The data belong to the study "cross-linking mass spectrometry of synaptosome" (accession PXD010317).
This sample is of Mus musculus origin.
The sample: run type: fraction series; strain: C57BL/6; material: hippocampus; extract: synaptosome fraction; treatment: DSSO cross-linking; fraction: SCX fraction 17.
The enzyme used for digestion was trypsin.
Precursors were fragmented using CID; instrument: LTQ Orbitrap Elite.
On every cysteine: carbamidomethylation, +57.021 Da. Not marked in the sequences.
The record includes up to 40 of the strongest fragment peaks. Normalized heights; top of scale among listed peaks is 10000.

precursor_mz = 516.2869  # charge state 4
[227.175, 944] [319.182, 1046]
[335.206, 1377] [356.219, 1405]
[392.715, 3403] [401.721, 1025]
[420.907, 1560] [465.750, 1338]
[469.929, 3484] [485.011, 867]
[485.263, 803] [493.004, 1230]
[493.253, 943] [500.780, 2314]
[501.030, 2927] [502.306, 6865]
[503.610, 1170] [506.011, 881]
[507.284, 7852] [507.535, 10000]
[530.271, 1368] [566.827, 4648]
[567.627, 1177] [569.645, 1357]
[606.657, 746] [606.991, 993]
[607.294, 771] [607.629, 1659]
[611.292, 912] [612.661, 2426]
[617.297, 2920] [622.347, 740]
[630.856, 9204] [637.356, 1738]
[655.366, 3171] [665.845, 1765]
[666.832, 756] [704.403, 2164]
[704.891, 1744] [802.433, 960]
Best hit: ILEPTTFQEPPPKPSRPK (fairly high, 90%)
Elemental formula: C95H152N24O27; Calculated mass: 2061.1259 Da; Bonds covered: 8 of 17; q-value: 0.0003; Taxon: Mus musculus; Observed mass: 2061.118 Da
Peak labels:
* 227.175 = b2
* 335.206 = y9+++
* 356.219 = b3
* 420.907 = y11+++
* 469.929 = y12+++
* 502.306 = y9++
* 503.610 = y13+++
* 566.827 = y10++
* 569.645 = y15+++
* 606.991 = b16+++
* 612.661 = y16+++
* 622.347 = y11-NH3++
* 630.856 = y11++
* 637.356 = b6-H2O
* 655.366 = b6
* 802.433 = b7